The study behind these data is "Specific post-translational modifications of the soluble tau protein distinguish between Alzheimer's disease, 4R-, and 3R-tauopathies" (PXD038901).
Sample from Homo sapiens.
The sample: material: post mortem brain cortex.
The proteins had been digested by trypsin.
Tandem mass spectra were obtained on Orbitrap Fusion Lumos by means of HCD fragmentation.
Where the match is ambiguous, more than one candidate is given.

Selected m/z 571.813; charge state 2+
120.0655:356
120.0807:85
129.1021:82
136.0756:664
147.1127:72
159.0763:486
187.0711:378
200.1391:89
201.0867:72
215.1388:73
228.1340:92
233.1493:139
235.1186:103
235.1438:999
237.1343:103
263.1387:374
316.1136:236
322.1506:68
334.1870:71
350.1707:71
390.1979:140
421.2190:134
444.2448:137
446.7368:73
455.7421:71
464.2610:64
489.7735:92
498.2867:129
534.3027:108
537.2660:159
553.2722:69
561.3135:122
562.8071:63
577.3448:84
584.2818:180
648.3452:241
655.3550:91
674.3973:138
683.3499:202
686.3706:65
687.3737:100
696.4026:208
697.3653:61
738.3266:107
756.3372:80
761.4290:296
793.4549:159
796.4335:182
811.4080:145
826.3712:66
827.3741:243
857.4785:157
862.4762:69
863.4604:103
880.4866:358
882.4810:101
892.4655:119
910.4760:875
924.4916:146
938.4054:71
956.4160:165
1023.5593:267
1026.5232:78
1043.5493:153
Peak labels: 120.0655 is y1; 233.1493 is y2; 696.4026 is y6; 793.4549 is y7; 880.4866 is y8; 1043.5493 is y9; 263.1387 is b2; 350.1707 is b3; 584.2818 is b5; 683.3499 is b6; 796.4335 is b7; 910.4760 is b8; 455.7421 is b8 2+; 1023.5593 is b9; 215.1388 is y2-H2O; 862.4762 is y8-H2O; 863.4604 is y8-NH3; 1026.5232 is y9-NH3; 892.4655 is b8-H2O; 446.7368 is b8-H2O 2+; 235.1438 is a2; 655.3550 is a6; 882.4810 is a8; 562.8071 is prec-H2O 2+; 200.1391 is int. LN-CO; 228.1340 is int. LN; 235.1186 is int. PH; 237.1343 is int. HV; 322.1506 is int. SPH; 334.1870 is int. PHV; 421.2190 is int. SPHV; 464.2610 is int. HVLN; 561.3135 is int. PHVLN; 674.3973 is int. PHVLNL; 136.0756 is imm. Y
Match: VYSPHVLNLT, secure
Mods: none | Chemical formula: C53H83N13O15 | Theoretical neutral mass: 1141.6132 Da | Share of listed intensity explained: 62% | Bonds covered: 9 of 9 | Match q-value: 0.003 | Measured neutral mass: 1141.611 Da | Peptide ends: one end was not made by the enzyme | Order not fixed by the main ion series: none